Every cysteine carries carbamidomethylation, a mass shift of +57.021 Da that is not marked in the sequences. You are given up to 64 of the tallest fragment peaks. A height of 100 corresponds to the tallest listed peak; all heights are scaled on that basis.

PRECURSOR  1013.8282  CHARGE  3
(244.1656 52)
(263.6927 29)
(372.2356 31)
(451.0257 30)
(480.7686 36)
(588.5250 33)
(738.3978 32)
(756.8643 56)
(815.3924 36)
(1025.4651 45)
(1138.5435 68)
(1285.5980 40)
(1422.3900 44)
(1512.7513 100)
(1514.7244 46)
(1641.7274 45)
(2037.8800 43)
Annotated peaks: 244.1656 -> y(2)+, 756.8643 -> y(14)++, 1025.4651 -> b(8)+, 1138.5435 -> b(9)+, 1285.5980 -> b(10)+, 1512.7513 -> y(14)+, 1641.7274 -> y(15)+
Top candidate: KYENLDDFIFLEPSAGDGVFYDLFPK, probability 60%
Observed mass: 3038.463 Da

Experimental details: Recorded for this sample: organism: Helicobacter pylori. The digest was prepared with trypsin.